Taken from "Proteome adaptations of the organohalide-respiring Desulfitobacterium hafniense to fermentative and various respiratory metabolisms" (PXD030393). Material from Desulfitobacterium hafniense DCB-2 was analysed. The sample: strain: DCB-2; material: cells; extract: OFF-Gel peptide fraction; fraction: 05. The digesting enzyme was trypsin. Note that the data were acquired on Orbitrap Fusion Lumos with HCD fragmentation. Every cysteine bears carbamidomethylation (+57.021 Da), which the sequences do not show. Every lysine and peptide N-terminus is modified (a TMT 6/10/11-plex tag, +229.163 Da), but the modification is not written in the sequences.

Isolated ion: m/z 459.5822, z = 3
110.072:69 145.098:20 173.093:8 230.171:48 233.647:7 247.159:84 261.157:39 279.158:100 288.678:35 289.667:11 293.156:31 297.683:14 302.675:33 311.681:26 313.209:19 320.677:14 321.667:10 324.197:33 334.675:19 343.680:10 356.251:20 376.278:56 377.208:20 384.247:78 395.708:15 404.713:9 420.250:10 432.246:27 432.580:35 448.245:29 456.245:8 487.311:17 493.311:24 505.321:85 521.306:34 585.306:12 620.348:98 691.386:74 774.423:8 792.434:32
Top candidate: M[Oxidation]AHTADEK
Probability: 99%
Alternatives: none
Theoretical neutral mass: 1375.7171 Da | Precursor mass error: +5.5 ppm | Bonds covered: 7 of 7 | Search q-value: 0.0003 | Source protein: ABC transporter related (Dhaf_2470, B8FU84) | Position in protein: 106-113 | Observed mass: 1375.725 Da | Residues whose order the peaks leave open: none
Labelled peaks: 110.072 imm(H) | 145.098 int(TA-CO) | 173.093 int(TA) | 230.171 cleaved tag | 293.156 b3++ | 334.675 b4-H2O++ | 343.680 b4++ | 376.278 y1+ | 377.208 b1+ | 384.247 b2-CH4SO+ | 420.250 a2+ | 448.245 b2+ | 456.245 y6-H2O++ | 487.311 y2-H2O+ | 505.321 y2+ | 521.306 b3-CH4SO+ | 585.306 b3+ | 620.348 y3+ | 691.386 y4+ | 774.423 y5-H2O+ | 792.434 y5+